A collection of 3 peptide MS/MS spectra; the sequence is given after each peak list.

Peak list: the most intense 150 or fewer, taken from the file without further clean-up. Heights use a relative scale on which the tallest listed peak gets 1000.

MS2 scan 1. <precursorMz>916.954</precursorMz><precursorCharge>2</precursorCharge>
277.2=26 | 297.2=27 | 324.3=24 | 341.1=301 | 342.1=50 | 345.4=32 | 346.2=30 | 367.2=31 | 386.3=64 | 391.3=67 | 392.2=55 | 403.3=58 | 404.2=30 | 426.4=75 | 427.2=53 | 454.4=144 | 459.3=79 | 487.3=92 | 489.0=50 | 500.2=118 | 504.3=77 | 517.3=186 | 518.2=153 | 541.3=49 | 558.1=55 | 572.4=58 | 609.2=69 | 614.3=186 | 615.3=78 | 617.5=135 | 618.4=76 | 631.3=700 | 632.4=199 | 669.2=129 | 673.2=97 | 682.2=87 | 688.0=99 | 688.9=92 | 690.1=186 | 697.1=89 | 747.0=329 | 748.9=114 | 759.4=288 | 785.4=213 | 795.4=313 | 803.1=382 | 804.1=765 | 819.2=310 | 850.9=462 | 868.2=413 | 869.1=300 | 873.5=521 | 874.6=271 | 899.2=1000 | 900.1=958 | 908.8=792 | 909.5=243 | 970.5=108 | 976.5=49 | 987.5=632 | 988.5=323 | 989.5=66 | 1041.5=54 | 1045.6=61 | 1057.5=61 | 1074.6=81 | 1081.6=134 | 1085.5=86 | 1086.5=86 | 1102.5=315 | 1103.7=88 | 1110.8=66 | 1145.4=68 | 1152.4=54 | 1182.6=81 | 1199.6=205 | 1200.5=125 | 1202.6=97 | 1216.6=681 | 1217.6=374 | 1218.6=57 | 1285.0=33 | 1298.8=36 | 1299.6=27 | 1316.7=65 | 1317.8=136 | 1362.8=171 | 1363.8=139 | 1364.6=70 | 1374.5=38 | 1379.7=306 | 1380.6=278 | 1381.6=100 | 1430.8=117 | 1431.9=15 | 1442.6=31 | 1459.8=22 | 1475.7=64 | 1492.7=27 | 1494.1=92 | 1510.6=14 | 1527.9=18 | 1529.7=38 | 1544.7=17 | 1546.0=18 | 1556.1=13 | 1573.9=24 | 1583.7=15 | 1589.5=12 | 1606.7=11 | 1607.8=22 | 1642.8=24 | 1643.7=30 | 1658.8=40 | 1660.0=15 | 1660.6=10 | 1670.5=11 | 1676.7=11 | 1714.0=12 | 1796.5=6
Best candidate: LLNLYNDNNKNNNNR
How sure: 99%
Alternatives: none
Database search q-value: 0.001 | Source protein: SWI/SNF chromatin-remodeling complex subunit SWI1 (SWI1, P09547) | Neutral mass: 1831.893 Da | Residues the ladder does not order: none
Ions assigned: y3 = 403.3, y4 = 517.3, y5 = 631.3, y6 = 759.4, y7 = 873.5, y8 = 987.5, y9 = 1102.5, y10 = 1216.6, y11 = 1379.7, y12 = 1492.7, y12(2+) = 747.0, y13(2+) = 804.1, b3 = 341.1, b4 = 454.4, b5 = 617.5, b9 = 1074.6, b10 = 1202.6, b11 = 1316.7, b12 = 1430.8, b13 = 1544.7, b14 = 1658.8, y3-NH3 = 386.3, y4-NH3 = 500.2, y5-NH3 = 614.3, y8-NH3 = 970.5, y9-NH3 = 1085.5, y10-NH3 = 1199.6, y12-NH3 = 1475.7, b3-NH3 = 324.3, b9-NH3 = 1057.5, b11-H2O = 1298.8, a4 = 426.4, precursor-NH3(2+) = 908.8, y5-NH3 iso1 = 615.3, y5 iso1 = 632.4, y7 iso1 = 874.6, y8 iso1 = 988.5, y9 iso1 = 1103.7, y10-NH3 iso1 = 1200.5, y10 iso1 = 1217.6, y11 iso1 = 1380.6, b12 iso1 = 1431.9

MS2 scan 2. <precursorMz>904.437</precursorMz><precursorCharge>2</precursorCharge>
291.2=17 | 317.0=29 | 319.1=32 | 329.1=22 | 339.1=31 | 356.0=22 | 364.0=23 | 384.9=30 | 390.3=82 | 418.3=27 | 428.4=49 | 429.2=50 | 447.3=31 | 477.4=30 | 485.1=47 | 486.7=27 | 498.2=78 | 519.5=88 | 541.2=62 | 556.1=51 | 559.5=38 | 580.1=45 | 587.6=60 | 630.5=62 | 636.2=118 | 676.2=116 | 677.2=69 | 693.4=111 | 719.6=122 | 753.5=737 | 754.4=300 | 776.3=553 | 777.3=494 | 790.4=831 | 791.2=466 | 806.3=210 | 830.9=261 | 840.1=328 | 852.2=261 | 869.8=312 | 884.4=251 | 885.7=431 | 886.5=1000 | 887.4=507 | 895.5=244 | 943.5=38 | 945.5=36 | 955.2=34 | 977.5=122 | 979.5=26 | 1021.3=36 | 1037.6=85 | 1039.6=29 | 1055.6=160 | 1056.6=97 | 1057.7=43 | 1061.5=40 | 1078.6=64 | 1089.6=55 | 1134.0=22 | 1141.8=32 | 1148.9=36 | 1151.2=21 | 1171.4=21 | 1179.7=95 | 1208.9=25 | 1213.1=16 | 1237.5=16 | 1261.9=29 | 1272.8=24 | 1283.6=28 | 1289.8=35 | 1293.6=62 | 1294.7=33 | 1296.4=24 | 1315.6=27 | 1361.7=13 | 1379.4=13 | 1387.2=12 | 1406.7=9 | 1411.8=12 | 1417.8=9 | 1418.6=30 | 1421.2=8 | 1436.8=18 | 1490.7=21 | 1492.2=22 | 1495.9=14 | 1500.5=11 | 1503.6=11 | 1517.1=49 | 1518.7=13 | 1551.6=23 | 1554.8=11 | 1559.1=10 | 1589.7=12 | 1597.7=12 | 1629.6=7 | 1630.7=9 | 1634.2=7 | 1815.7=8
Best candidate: SSLNLNTTSHPHEASGR
How sure: 99%
Alternatives: none
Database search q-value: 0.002 | Source protein: Protein WHI3 (WHI3, P34761) | Neutral mass: 1806.859 Da | Residues the ladder does not order: S1-L5, S9-H10, P11-H12, S15-R17
Ions assigned: y3 = 319.1, y4 = 390.3, y7 = 753.5, y9 = 977.5, y10 = 1078.6, y11 = 1179.7, y12 = 1293.6, b10 = 1055.6, b12 = 1289.8, b13 = 1418.6, y10-NH3 = 1061.5, y16-H2O(2+) = 852.2, b10-H2O = 1037.6, b12-NH3 = 1272.8, y5 or b10-H2O(2+) = 519.5, precursor-H2O(2+) = 895.5, y7 iso1 = 754.4, b10 iso1 = 1056.6, y12 iso1 = 1294.7

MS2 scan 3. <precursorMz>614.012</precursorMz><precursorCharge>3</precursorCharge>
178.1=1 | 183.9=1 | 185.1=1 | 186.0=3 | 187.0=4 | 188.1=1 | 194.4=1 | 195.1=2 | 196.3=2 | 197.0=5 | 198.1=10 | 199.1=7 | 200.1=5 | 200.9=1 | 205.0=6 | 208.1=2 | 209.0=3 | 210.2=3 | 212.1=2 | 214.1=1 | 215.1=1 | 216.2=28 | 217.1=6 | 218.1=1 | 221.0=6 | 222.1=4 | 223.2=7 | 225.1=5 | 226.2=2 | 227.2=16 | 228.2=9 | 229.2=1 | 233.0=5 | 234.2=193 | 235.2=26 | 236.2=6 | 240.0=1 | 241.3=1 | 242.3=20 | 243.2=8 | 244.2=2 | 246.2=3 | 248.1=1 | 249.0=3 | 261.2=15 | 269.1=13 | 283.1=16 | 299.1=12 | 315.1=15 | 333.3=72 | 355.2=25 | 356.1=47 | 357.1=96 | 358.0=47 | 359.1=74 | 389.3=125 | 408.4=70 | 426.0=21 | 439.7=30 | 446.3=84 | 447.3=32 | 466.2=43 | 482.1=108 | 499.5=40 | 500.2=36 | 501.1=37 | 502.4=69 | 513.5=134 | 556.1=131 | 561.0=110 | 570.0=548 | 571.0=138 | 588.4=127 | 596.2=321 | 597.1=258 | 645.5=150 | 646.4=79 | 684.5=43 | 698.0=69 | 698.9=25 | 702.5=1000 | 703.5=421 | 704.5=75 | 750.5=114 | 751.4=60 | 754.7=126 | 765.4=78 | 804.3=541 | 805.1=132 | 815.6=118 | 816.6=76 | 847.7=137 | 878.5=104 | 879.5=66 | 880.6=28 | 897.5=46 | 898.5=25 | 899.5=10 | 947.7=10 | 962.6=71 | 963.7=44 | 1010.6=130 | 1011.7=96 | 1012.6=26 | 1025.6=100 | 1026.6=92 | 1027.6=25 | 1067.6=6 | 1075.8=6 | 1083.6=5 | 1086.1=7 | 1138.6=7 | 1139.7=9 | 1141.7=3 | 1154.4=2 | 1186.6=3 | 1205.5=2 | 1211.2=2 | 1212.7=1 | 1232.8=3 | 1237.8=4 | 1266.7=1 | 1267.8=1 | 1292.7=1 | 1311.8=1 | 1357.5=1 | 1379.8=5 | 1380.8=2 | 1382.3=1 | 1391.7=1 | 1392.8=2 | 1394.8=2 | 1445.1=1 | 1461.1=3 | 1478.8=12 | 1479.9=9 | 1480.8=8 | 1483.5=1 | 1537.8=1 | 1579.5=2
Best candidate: KSGYSEIIFLGAQIVSK
How sure: 99%
Alternatives: none
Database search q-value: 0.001 | Source protein: Actin-like protein ARP9 (ARP9, Q05123) | Neutral mass: 1839.014 Da | Residues the ladder does not order: K1-I7, A12-Q13, S16-K17
Ions assigned: y2 = 234.2, y3 = 333.3, y4 = 446.3, y6 = 645.5, y7 = 702.5, y8 = 815.6, y8(2+) = 408.4, y9 = 962.6, y9(2+) = 482.1, b7 = 765.4, b8 = 878.5, b8(2+) = 439.7, b9 = 1025.6, b9(2+) = 513.5, b10(2+) = 570.0, b13(2+) = 698.0, b14(2+) = 754.7, b15(2+) = 804.3, y7-H2O = 684.5, b10-H2O(2+) = 561.0, b16(2+) or y16-H2O(2+) = 847.7, y4 iso1 = 447.3, y6 iso1 = 646.4, y7 iso1 = 703.5, y8 iso1 = 816.6, b8 iso1 = 879.5, y9 iso1 = 963.7

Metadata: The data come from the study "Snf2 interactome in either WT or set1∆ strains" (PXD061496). Sampled organism(s): Saccharomyces cerevisiae. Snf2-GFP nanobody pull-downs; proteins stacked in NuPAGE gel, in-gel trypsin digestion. The sample was digested using trypsin. Note that the instrument was Orbitrap Fusion. Fragment m/z values are accurate only to about 0.5.